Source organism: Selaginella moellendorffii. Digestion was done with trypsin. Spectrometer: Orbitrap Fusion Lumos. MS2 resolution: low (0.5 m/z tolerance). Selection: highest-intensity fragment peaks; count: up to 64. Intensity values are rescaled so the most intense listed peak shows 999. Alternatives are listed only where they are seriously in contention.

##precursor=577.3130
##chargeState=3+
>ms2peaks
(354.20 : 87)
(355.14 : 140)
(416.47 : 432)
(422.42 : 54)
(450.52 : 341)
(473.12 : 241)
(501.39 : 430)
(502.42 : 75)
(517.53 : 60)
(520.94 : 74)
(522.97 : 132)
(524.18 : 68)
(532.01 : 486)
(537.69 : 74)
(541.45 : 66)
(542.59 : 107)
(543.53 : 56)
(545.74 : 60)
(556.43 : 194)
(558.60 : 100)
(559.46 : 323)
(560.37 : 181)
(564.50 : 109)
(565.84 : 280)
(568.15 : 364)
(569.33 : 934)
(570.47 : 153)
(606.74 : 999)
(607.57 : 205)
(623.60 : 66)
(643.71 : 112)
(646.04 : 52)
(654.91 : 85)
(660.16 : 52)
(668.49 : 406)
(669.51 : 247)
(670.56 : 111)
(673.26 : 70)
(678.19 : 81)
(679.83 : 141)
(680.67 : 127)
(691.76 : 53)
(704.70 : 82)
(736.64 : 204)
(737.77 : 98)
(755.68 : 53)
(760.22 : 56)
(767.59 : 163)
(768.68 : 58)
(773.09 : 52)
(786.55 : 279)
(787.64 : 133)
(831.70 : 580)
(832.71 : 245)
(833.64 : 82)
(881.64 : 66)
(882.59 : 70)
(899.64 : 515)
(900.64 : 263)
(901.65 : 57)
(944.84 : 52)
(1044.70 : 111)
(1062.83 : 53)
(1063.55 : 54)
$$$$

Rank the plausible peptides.
EELFGPLLYVFQFK (confident, 99%)

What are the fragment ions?
b(3)-H2O 354.20, y(6)++ 416.47, y(3) 422.42, b(8)++ 450.52, y(7)++ 473.12, b(4)-H2O 501.39, b(4)-H2O isotope 502.42, b(9)-H2O++ 522.97, b(9)++ 532.01, y(4) 569.33, y(4) isotope 570.47, y(10)++ 606.74, b(11)-H2O++ 646.04, b(11)++ 654.91, y(5) 668.49, y(12)++ 736.64, b(7) 786.55, b(7) isotope 787.64, y(6) 831.70, y(6) isotope 832.71, b(8)-H2O 881.64, b(8) 899.64, b(8) isotope 900.64, b(9)-H2O 1044.70

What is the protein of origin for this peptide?
aldehyde dehydrogenase (NAD(+)) (SELMODRAFT_164276, D8QN83), residues 398 to 411 (shared; other genes: 1).

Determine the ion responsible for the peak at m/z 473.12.
The signal at m/z 473.12 is annotated y(7)++: the last 7 residues (LYVFQFK), charge 2+.

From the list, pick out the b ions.
b7, b8, b9 and b11.